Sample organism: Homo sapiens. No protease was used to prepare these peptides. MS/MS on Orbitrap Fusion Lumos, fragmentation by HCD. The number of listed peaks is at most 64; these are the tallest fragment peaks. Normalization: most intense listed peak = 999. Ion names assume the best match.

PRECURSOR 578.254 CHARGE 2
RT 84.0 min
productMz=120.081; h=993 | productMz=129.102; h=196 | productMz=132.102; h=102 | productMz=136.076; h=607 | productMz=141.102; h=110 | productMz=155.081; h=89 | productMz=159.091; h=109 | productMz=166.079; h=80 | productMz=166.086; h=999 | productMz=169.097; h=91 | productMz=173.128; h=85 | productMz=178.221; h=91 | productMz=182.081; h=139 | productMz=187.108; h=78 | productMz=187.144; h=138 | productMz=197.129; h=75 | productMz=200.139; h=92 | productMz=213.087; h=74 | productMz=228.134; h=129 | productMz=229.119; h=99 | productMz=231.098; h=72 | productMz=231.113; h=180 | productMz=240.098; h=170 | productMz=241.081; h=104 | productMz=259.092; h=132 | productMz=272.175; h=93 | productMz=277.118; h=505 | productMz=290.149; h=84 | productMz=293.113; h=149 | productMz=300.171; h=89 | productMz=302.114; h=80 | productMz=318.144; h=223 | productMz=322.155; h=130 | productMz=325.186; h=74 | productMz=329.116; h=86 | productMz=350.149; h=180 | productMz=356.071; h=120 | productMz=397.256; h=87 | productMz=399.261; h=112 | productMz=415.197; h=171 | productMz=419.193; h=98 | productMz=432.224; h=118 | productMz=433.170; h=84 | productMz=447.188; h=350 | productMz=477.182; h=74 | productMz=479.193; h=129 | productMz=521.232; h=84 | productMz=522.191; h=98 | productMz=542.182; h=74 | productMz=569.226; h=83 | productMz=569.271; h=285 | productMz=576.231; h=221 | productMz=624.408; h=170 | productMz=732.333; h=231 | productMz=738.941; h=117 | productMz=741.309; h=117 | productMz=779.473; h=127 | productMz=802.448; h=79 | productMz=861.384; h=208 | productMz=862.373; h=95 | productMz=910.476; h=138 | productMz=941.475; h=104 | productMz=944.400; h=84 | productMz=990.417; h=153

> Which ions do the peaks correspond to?
mz,ion
166.086,y1
120.081,imm F
136.076,imm Y
277.118,y2-H2O
447.188,internal PGYE
569.271,b5
732.333,b6
318.144,internal PGY
576.231,internal PGYEE
861.384,b7
415.197,b3
990.417,b8
293.113,internal YE
259.092,internal EE
741.309,y6
159.091,imm W
241.081,internal EE-H2O
272.175,a2
300.171,b2
155.081,internal PG
433.170,internal DPGY
569.226,y4-H2O
302.114,internal WD
213.087,internal DP
231.098,internal EE-CO

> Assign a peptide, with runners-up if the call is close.
IWDPGYEEF - very strong